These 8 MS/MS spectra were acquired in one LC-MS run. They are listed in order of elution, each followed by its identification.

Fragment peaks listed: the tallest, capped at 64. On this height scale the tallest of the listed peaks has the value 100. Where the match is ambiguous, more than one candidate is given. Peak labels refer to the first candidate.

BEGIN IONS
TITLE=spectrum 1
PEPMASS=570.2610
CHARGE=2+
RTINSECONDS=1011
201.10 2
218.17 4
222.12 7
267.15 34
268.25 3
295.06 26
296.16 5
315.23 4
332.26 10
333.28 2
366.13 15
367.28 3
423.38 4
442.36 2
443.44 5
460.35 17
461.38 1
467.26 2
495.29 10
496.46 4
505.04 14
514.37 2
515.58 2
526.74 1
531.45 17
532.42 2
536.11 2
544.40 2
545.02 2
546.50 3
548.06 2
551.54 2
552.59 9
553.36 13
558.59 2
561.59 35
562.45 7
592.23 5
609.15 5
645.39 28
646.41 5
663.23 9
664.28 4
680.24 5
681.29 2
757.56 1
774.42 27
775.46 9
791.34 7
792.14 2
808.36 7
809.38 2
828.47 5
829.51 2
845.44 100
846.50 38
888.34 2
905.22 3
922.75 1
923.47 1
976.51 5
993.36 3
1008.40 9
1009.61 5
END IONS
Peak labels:
218.17 y2
332.26 y3
460.35 y4
531.45 y5
645.39 y6
774.42 y7
845.44 y8
423.38 y8²⁺
1008.40 y9
505.04 y9²⁺
295.06 b2
366.13 b3
495.29 b4
609.15 b5
680.24 b6
808.36 b7
993.36 b9
315.23 y3-NH3
442.36 y4-H2O
828.47 y8-NH3
592.23 b5-NH3
663.23 b6-NH3
791.34 b7-NH3
976.51 b9-NH3
267.15 a2
467.26 a4
561.59 prec-H2O²⁺
367.28 b3 isotope
461.38 y4 isotope
496.46 b4 isotope
532.42 y5 isotope
646.41 y6 isotope
664.28 b6-NH3 isotope
681.29 b6 isotope
775.46 y7 isotope
809.38 b7 isotope
829.51 y8-NH3 isotope
846.50 y8 isotope
Suggested sequence: MYAENAQNAK (confidence 0.99)

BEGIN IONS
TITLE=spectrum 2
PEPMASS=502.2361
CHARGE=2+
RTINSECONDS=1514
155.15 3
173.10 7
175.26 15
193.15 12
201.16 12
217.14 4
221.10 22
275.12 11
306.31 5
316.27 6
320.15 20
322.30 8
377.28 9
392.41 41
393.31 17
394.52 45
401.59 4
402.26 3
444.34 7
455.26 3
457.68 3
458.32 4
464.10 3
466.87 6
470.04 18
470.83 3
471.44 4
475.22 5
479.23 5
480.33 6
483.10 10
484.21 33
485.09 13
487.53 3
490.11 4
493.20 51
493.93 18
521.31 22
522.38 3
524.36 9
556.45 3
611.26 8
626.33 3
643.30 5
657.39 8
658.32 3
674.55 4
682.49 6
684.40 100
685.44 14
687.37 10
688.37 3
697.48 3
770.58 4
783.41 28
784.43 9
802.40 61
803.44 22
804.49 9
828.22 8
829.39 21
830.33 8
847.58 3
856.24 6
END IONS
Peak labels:
175.26 y1
322.30 y2
521.31 y4
684.40 y5
783.41 y6
392.41 y6²⁺
221.10 b2
320.15 b3
611.26 b5
682.49 b6
829.39 b7
193.15 a2
455.26 a4
493.20 prec-H2O²⁺
522.38 y4 isotope
685.44 y5 isotope
784.43 y6 isotope
830.33 b7 isotope
Suggested sequence: GYVYQAM[+15.9949]R (confidence 0.99)

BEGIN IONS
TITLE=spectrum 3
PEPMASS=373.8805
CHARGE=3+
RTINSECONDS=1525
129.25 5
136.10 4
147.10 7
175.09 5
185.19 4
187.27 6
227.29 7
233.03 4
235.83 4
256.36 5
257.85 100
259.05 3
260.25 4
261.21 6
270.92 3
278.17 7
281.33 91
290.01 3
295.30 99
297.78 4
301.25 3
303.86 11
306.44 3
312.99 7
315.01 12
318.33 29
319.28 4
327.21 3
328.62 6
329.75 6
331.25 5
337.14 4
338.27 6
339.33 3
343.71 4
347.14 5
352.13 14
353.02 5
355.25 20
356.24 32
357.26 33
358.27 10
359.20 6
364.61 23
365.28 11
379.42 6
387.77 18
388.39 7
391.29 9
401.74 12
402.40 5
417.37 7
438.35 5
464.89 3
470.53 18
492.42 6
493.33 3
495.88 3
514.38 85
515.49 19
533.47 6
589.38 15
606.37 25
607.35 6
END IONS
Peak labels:
147.10 y1
318.33 y3
417.37 y4
514.38 y5
257.85 y5²⁺
315.01 y6²⁺
355.25 y10³⁺
379.42 b4
492.42 b5
606.37 b6
303.86 b6²⁺
352.13 b7²⁺
401.74 b8²⁺
515.49 y5 isotope
607.35 b6 isotope
Suggested sequence: GIHAINPVNGK (confidence 0.98)

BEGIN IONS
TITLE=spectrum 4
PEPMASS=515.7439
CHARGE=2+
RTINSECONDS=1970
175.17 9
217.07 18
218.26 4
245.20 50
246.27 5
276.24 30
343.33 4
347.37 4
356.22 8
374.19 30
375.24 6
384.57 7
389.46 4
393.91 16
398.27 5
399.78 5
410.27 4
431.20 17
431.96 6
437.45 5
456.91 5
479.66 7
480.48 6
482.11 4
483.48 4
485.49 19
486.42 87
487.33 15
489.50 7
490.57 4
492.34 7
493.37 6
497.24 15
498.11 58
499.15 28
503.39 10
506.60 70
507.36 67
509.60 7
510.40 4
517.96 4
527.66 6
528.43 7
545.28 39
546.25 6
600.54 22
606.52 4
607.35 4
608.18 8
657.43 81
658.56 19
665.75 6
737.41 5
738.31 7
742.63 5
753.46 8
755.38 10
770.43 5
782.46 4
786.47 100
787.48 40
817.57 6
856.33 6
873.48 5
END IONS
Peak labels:
175.17 y1
276.24 y2
389.46 y3
486.42 y4
600.54 y5
657.43 y6
786.47 y7
393.91 y7²⁺
245.20 b2
374.19 b3
431.20 b4
545.28 b5
755.38 b7
356.22 b3-H2O
737.41 b7-H2O
738.31 b7-NH3
217.07 a2
506.60 prec-H2O²⁺
375.24 b3 isotope
487.33 y4 isotope
546.25 b5 isotope
658.56 y6 isotope
787.48 y7 isotope
Suggested sequence: DEEGNPLTR (confidence 0.99)

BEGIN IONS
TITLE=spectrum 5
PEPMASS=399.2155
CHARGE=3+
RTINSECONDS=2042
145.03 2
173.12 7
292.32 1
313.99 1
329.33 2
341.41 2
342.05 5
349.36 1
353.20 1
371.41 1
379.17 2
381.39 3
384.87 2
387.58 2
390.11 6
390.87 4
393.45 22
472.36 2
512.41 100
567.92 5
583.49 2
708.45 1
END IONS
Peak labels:
512.41 y4
342.05 y9³⁺
173.12 b2
381.39 b4-H2O
393.45 prec-H2O³⁺
Suggested sequence: ATPETLADHIK (confidence 0.85)

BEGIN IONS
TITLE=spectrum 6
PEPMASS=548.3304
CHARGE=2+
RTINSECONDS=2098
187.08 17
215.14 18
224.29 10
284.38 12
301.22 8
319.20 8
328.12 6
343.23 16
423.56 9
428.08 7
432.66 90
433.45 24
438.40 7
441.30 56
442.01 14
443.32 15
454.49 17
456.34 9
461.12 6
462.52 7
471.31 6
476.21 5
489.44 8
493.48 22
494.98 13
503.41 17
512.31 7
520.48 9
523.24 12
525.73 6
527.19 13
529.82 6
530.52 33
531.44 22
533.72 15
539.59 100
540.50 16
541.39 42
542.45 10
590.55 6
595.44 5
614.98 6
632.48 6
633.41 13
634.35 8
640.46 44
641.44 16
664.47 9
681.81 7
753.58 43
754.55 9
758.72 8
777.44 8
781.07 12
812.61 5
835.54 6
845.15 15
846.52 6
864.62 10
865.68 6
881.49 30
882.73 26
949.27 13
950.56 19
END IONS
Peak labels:
284.38 y2
454.49 y4
541.39 y5
640.46 y6
753.58 y7
881.49 y8
441.30 y8²⁺
215.14 b2
343.23 b3
456.34 b4
812.61 b8
438.40 b4-H2O
539.59 prec-H2O²⁺
542.45 y5 isotope
641.44 y6 isotope
754.55 y7 isotope
Suggested sequence: TLQIVSGIHK (confidence 0.99)

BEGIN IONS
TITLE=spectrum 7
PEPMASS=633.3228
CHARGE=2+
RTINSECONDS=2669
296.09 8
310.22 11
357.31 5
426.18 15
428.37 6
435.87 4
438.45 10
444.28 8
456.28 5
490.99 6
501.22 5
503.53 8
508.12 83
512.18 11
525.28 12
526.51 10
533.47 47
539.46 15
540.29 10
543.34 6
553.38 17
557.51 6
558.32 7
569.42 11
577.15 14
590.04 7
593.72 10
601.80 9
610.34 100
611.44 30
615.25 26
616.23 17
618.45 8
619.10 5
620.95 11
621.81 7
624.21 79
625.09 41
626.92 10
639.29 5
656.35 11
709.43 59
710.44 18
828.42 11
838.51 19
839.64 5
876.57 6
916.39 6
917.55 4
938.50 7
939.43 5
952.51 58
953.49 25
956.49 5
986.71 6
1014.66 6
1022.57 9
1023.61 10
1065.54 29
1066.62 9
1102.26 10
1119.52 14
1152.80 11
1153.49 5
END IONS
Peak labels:
310.22 y2
553.38 y4
610.34 y5
709.43 y6
838.51 y7
952.51 y8
1065.54 y9
533.47 y9²⁺
428.37 b4
656.35 b6
828.42 b8
956.49 b9
1119.52 b10
938.50 b9-H2O
624.21 prec-H2O²⁺
611.44 y5 isotope
710.44 y6 isotope
839.64 y7 isotope
953.49 y8 isotope
1066.62 y9 isotope
Suggested sequence: ISINEVGDQYK (confidence 0.99)

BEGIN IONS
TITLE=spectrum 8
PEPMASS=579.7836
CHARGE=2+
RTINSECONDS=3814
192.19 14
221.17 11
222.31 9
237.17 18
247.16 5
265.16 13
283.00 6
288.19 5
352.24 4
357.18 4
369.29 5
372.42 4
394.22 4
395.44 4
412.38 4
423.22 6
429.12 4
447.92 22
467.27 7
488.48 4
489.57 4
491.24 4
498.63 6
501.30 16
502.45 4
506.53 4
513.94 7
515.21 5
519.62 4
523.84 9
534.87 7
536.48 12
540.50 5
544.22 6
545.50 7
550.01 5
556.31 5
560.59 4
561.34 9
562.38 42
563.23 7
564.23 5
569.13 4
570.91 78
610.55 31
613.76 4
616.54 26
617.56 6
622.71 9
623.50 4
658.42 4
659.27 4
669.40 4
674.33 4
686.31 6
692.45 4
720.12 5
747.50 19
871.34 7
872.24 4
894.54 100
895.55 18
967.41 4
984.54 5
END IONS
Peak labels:
288.19 y2
501.30 y4
616.54 y5
747.50 y6
894.54 y7
447.92 y7²⁺
265.16 b2
412.38 b3
658.42 b5
871.34 b7
984.54 b8
369.29 y3-H2O
247.16 b2-H2O
394.22 b3-H2O
967.41 b8-NH3
237.17 a2
570.91 prec-H2O²⁺
502.45 y4 isotope
617.56 y5 isotope
872.24 b7 isotope
895.55 y7 isotope
Suggested sequence: YTFMDNVLR (confidence 0.99)

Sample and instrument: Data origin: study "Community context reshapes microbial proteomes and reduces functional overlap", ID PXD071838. Seven gut bacterial species were grown in YCFA medium with wheat straw fiber or fructose as single cultures, pairwise cultures and four-member consortia to test how community partners reshape each species' proteome. Cell pellets and culture supernatants were profiled by GeLC-MS/MS or fractionated shotgun proteomics. Proteins were digested with trypsin. The data were collected using CID fragmentation. The fragment scans are low resolution (about ±0.5 m/z).